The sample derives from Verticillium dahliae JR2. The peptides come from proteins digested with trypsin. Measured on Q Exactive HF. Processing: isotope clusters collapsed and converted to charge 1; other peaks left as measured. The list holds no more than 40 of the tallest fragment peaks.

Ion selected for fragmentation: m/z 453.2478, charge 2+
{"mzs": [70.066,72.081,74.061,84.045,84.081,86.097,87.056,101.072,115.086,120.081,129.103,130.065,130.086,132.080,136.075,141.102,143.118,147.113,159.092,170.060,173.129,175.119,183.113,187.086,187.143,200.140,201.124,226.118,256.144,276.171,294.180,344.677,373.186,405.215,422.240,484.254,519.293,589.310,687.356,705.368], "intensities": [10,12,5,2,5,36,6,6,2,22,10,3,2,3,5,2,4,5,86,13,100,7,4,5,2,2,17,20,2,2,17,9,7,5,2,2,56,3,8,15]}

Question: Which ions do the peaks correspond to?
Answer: y1 +K at 147.11, y2 +F at 294.18, y3 +Q at 422.24, y4 +P at 519.29, y5 +W at 705.37, b2 +SL at 201.12, b4 +WP at 484.25, y1-H2O at 129.10, y1-NH3 at 130.09, y2-H2O at 276.17, y3-NH3 at 405.22, y5-NH3^2+ at 344.68, b2-H2O at 183.11, a2 at 173.13, PQ internal at 226.12, PQF internal at 373.19, imm(P) at 70.07, imm(Q-NH3) at 84.05, imm(K-NH3) at 84.08, imm(L/I) at 86.10, imm(Q) at 101.07, imm(F) at 120.08, imm(W) at 159.09

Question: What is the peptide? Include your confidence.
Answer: SLWPQFK (high, 99%)

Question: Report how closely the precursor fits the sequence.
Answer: We calculate m/z 453.2476, so the error is +0.4 ppm.

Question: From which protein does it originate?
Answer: Multifunctional fusion protein (VDGE_03218, A0A444RJ62), residues 390 to 396; it is shared, with other genes numbering 1.